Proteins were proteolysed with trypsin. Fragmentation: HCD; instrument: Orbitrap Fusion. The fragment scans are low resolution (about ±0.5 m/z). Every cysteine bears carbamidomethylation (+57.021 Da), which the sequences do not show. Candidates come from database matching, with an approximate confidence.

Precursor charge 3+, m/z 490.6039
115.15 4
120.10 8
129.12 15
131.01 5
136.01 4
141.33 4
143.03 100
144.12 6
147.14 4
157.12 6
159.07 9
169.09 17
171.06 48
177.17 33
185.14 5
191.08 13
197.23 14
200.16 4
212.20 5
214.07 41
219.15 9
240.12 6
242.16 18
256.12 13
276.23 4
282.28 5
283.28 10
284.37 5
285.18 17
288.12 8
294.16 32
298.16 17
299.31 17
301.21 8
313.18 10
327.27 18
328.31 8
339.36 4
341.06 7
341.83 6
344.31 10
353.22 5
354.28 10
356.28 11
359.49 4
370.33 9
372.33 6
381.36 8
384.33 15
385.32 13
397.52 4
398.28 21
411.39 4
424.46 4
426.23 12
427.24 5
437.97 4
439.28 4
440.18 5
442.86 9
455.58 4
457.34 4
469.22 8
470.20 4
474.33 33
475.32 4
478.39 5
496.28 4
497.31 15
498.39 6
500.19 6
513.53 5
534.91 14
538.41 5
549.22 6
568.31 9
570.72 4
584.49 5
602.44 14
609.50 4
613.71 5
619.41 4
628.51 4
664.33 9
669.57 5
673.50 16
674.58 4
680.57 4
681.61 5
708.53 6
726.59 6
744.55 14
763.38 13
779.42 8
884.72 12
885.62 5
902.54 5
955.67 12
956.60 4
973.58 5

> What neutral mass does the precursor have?
1468.790 Da = 3 × (m/z − 1.00728).

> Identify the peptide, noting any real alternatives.
AVAAALAGTAAKPAESA (confidence 99%)

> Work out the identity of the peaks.
143.03 a2 | 171.06 b2 | 177.17 y2 | 214.07 a3 | 242.16 b3 | 288.12 y3-H2O | 313.18 b4 or b8++ | 356.28 a5 | 384.33 b5 | 474.33 y5 | 475.32 y5 13C | 497.31 b6 | 498.39 b6 13C | 568.31 b7 | 602.44 y6 | 673.50 y7 | 674.58 y7 13C | 726.59 b9 | 744.55 y8 | 902.54 y10 | 973.58 y11

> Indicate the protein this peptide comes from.
Chaperone protein HtpG (htpG, A9W1H7), residues 610 to 626.